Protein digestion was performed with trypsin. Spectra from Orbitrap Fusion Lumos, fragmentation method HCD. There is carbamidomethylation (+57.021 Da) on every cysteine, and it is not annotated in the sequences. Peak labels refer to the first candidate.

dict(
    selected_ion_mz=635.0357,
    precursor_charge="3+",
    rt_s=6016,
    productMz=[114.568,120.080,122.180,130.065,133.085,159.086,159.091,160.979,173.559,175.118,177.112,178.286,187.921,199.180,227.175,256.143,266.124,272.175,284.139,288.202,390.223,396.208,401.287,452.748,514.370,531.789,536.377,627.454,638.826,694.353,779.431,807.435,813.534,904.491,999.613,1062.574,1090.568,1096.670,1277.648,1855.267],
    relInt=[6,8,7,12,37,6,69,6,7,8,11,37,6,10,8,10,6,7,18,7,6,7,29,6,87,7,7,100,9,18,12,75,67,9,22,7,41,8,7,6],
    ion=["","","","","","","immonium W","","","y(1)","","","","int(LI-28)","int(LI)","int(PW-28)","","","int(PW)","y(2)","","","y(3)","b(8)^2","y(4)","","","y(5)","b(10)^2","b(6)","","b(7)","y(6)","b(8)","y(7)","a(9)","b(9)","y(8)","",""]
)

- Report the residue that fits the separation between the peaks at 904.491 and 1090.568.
  A gap of 186.077 fits tryptophan (W), residue mass 186.079.

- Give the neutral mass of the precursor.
  In daltons, 1902.085, from (m/z − 1.00728) × 3.

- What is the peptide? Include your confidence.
  IQLHSDLPWWLILIR
Match probability: 98%

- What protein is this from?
  Phosphatidylinositide phosphatase SAC2 (INPP5F, Q9Y2H2), residues 55 to 69.

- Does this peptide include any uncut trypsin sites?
  No.